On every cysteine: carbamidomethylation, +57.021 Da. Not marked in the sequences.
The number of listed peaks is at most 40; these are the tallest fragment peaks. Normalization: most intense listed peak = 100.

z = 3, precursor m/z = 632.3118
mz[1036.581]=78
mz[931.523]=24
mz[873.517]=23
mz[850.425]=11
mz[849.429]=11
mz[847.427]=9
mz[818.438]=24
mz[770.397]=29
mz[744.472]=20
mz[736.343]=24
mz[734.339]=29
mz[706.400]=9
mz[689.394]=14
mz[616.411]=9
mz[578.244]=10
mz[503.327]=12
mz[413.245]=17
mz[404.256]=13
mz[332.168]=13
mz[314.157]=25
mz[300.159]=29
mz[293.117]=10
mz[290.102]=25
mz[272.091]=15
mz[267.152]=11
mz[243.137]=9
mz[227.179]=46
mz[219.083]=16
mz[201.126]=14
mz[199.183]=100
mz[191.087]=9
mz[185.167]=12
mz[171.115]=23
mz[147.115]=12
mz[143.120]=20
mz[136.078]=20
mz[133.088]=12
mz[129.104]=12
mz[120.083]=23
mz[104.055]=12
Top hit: SSDIFFEEGIPHIEM(+15.99)K - 0.60
Observed mass: 1893.914 Da
Fragment assignments:
147.12 → y1
770.40 → y6
290.10 → b3
272.09 → b3-H2O
104.06 → imm. M
120.08 → imm. F

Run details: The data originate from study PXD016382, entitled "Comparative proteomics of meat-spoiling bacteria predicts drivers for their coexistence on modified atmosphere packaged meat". Proteolysis was carried out with trypsin. Fragment spectra were generated by HCD and measured on Q Exactive HF-X.